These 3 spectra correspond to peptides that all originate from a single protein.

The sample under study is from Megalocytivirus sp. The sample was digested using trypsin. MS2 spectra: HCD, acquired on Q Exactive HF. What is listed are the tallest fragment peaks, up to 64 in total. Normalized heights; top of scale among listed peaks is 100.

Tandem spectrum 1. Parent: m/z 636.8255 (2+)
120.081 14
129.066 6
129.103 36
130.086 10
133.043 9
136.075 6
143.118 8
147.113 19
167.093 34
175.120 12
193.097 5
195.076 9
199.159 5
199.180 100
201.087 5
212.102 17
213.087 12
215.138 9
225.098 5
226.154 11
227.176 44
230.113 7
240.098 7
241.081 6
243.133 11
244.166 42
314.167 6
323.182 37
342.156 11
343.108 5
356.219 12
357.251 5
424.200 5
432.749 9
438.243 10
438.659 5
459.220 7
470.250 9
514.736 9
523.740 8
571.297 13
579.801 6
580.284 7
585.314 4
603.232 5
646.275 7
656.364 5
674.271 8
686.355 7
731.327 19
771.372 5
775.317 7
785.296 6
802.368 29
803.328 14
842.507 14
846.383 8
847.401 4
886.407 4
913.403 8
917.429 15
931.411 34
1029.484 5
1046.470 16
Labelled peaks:
- 199.18: a2
- 227.18: b2
- 244.17: y2
- 1046.47: y8
- 917.43: y7
- 120.08: F immonium
- 571.30: internal TFH(cam)K
- 356.22: b3
- 226.15: y2-H2O
- 438.24: y3
- 470.25: internal FH(cam)K
- 514.74: y8-H2O++
- 133.04: C(cam) immonium
- 523.74: y8++
- 846.38: y6
- 580.28: y9++
- 459.22: y7++
- 686.36: y5
- 603.23: internal C(cam)TFH(cam)
- 1029.48: b8
- 585.31: y4
Proposed sequence: LLEAC(cam)TFH(cam)KP [90%]

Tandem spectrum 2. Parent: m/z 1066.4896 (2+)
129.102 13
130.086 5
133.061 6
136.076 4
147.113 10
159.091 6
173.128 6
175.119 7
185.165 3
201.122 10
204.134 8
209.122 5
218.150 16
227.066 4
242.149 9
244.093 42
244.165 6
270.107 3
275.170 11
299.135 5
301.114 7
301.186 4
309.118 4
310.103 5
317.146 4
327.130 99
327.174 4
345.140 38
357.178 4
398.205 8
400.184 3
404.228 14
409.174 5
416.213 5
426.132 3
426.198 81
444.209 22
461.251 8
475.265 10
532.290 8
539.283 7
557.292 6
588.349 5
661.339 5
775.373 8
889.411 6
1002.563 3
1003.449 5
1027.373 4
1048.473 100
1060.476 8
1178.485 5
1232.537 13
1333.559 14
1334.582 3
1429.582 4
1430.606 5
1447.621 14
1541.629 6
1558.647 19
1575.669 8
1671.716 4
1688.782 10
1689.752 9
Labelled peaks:
- 327.13: b3-H2O
- 426.20: b4-H2O
- 244.09: b2
- 345.14: b3
- 444.21: b4
- 1558.65: y14-NH3
- 1447.62: y13
- 1232.54: y11
- 201.12: internal TV
- 242.15: internal IQ
- 1060.48: y9
- 1575.67: y14
- 539.28: b5-H2O
- 557.29: b5
- 133.06: y1
- 159.09: W immonium
- 173.13: internal TV-CO
- 1430.61: y13-NH3
- 416.21: a4
- 317.15: a3
- 227.07: b2-NH3
Proposed sequence: DQTVIQNTDGNNNEAWAKN [99%]

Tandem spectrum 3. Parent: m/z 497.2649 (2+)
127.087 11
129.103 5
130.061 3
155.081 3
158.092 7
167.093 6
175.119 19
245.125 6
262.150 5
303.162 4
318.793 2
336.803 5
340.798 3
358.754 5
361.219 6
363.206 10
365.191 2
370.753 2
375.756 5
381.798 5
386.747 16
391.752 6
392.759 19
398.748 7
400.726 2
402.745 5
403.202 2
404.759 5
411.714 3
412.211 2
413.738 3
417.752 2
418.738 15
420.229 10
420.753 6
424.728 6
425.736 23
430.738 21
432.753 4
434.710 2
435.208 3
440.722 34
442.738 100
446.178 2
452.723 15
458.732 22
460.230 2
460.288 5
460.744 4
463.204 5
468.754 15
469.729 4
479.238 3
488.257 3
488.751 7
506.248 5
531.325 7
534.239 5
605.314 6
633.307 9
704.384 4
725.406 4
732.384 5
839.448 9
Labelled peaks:
- 175.12: y1
- 468.75: y8++
- 127.09: a2
- 363.21: y6++
- 420.23: y7++
- 839.45: y7
- 633.31: b6
- 158.09: y1-NH3
- 488.75: parent-NH3++
- 531.33: y5
- 245.13: y2-NH3
- 605.31: a6
- 361.22: y3
- 463.20: b4
- 262.15: y2
- 506.25: a5
- 534.24: b5
- 732.38: b7
- 460.29: y4
- 704.38: a7
- 725.41: y6
- 155.08: b2
- 435.21: a4
- 479.24: internal NH(cam)AV
- 488.26: parent-H2O++
- 411.71: y7-NH3++
- 446.18: b4-NH3
- 365.19: internal H(cam)AV
Proposed sequence: GPNH(cam)AVVSR [90%]

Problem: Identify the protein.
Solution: Serotransferrin (TF, Q29443, Bos taurus).

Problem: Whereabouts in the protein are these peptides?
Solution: DQTVIQNTDGNNNEAWAKN (561-579), GPNHAVVSR (608-616), LLEACTFHKP (695-704).

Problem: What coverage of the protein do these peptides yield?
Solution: Out of 704 residues, 38; that is 5%.